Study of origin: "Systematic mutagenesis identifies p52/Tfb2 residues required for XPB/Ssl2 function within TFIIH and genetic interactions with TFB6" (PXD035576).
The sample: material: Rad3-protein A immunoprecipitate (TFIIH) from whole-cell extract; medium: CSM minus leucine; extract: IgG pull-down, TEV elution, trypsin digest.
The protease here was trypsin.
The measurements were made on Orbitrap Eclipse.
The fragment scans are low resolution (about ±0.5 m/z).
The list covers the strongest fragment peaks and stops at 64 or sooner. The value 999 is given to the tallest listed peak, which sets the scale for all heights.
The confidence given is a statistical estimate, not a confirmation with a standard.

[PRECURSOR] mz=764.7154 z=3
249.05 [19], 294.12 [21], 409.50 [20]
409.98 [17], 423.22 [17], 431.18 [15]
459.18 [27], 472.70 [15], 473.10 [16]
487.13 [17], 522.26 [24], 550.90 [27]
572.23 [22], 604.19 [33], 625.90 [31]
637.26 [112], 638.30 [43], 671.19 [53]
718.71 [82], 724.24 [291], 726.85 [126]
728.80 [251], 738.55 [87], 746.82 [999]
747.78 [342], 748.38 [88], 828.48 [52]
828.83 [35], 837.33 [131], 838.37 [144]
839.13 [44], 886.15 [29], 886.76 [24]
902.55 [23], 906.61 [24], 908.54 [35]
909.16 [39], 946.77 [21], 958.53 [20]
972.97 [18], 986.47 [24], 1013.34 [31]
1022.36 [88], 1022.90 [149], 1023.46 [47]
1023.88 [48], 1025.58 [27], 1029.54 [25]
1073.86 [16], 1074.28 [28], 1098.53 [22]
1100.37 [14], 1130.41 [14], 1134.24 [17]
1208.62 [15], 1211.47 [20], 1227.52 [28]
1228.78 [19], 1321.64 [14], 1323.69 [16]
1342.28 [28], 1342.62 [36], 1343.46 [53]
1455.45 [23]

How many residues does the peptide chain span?
19 residues in total.

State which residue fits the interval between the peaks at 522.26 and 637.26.
Spacing 115.00 -> aspartate (D), residue mass 115.03.

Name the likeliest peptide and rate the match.
TFPITDYFLEDILSDLDFK (0.99)

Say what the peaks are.
249.05 b2
294.12 y2
459.18 b4
522.26 y4
637.26 y5
638.30 y5+i
724.24 y6
728.80 b12(2+)
828.48 b14(2+)
837.33 y7
838.37 b7
886.15 b15(2+)
908.54 y15-H2O(2+)
1022.90 y17(2+)
1098.53 b9
1227.52 b10
1342.62 b11
1455.45 b12